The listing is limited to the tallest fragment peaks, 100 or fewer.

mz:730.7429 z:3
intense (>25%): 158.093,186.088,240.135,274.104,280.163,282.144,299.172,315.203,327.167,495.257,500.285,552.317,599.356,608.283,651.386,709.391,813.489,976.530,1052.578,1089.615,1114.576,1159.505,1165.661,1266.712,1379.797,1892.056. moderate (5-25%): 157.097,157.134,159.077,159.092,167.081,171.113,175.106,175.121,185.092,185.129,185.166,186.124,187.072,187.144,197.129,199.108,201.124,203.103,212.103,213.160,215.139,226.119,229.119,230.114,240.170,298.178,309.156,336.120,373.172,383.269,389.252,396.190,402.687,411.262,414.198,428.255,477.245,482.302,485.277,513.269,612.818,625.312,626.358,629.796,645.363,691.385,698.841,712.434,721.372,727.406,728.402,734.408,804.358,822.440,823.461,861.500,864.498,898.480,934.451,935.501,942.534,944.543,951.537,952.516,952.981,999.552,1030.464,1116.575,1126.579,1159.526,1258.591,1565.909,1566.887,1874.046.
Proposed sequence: NAIPTQSVLTITSNVVYGK[+57.0215]K 0.55 / NAIPTQSVLTITSNVVYGKK[+57.0215] 0.15
Labelled peaks, assuming the first: b3 299.172 | y12 1379.797 | b2 186.088 | y9 1052.578 | y17 1892.056 | y11 1266.712 | a2 158.093 | y2-NH3 315.203 | y4 552.317 | y10 1165.661 | internal-PTQ 327.167 | y5 651.386 | b3-NH3 282.144 | internal-PTQ-H2O 309.156 | internal-PTQSVL 626.358 | internal-PTQS 414.198 | internal-PTQSV 513.269 | y8 951.537 | y3 389.252 | y17-H2O 1874.046 | y14 1565.909 | y7 864.498 | internal-QSVL 428.255

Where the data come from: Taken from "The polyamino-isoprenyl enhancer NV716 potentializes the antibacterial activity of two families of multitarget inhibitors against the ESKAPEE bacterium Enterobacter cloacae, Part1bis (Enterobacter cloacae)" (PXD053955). Sample origin: Enterobacter cloacae. Protein digestion was performed with trypsin. Mass spectrometer used: Q Exactive Plus. Processing: isotope clusters collapsed and converted to charge 1; other peaks left as measured.